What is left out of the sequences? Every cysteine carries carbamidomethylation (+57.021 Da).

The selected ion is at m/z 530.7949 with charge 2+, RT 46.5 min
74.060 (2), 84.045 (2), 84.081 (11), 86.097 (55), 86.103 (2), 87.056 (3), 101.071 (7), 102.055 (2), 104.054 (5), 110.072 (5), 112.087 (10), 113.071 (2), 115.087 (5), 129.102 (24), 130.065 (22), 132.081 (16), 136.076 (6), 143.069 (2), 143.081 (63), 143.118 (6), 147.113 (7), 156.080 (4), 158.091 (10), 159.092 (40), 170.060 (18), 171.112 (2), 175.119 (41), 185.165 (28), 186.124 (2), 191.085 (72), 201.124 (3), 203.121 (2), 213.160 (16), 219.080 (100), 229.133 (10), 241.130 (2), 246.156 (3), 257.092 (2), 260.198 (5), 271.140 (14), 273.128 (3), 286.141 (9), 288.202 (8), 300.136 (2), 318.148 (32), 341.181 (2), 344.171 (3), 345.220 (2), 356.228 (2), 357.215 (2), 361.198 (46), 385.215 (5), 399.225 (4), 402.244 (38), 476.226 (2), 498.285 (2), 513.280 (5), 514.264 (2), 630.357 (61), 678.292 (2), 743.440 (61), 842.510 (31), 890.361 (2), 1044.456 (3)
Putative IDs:
- SMVIVEGVAR	0.99
Intensity explained: 63%
Backbone bonds with an ion: 7 of 9
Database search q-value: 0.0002
Precursor neutral mass: 1059.575 Da
Order not fixed by the main ion series: S1-M2, V5-E6
What each peak is:
- 219.080: b2
- 191.085: a2
- 630.357: y6
- 743.440: y7
- 86.097: imm. L/I
- 175.119: y1
- 402.244: y4
- 318.148: b3
- 842.510: y8
- 185.165: int. VI-CO
- 213.160: int. VI
- 112.087: imm. R-NH3
- 158.091: y1-NH3
- 286.141: int. VEG
- 143.118: int. VA-CO
- 104.054: imm. M
- 385.215: y4-NH3
- 513.280: y5-H2O
- 399.225: int. IVEG
- 246.156: y2
- 84.045: imm. E-H2O
- 171.112: int. VA
- 300.136: b3-H2O
- 102.055: imm. E
- 345.220: y3
- 514.264: y5-NH3

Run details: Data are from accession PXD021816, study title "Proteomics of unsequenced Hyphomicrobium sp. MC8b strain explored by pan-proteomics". The specimen is from Hyphomicrobium sp. MC8b. Differential label-free shotgun proteomics of the unsequenced dichloromethane-degrading bacterium Hyphomicrobium sp. MC8b grown with dichloromethane or methanol as sole carbon source (five biological replicates each in the study), searched against a pan-proteome database of 13 Hyphomicrobium genomes. The aim was to identify proteins needed for dichloromethane degradation, notably the DcmA dehalogenase. Sample details: strain: MC8b; material: cells; medium: mineral minimal medium; time: exponential phase; genome: PRJEB40967. Cleavage enzyme: trypsin. Analysis was carried out on Q Exactive HF.